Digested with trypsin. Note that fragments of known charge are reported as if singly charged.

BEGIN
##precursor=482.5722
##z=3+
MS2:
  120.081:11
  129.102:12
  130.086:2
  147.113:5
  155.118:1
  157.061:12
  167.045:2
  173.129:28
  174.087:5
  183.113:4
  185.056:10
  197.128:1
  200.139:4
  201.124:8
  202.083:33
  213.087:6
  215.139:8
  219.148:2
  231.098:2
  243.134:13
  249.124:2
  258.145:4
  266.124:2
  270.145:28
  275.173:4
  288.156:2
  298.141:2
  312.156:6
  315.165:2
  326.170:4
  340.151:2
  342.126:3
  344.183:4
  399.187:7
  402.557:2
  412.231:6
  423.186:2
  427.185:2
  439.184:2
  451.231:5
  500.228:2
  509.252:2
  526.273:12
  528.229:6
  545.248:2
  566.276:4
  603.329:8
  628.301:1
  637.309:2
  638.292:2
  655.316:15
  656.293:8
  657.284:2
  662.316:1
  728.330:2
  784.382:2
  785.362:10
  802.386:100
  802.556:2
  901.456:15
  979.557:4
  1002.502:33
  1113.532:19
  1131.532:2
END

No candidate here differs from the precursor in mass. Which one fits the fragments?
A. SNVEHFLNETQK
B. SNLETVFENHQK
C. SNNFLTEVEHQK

The peptide is SNLETVFENHQK (B). Matches among the b and y ions: 3 for A, 12 for B and 4 for C.

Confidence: 99%
Assignments: 120.081: F immonium, 129.102: y1-H2O, 130.086: y1-NH3, 147.113: y1, 173.129: internal TV-CO, 174.087: a2, 183.113: internal TV-H2O, 185.056: b2-NH3, 201.124: internal TV, 202.083: b2, 213.087: internal ET-H2O, 215.139: internal LE-CO, 231.098: internal ET, 243.134: internal LE, 258.145: y2-NH3, 266.124: internal HQ, 275.173: y2, 298.141: b3-NH3, 315.165: b3, 326.170: internal LET-H2O, 344.183: internal LET, 412.231: y3, 427.185: b4-NH3, 451.231: y7^2, 509.252: y4-NH3, 526.273: y4, 528.229: b5-NH3, 566.276: y9^2, 637.309: y5-H2O, 638.292: y5-NH3, 655.316: y5, 784.382: y6-H2O, 785.362: y6-NH3, 802.386: y6, 901.456: y7, 1002.502: y8, 1113.532: y9-H2O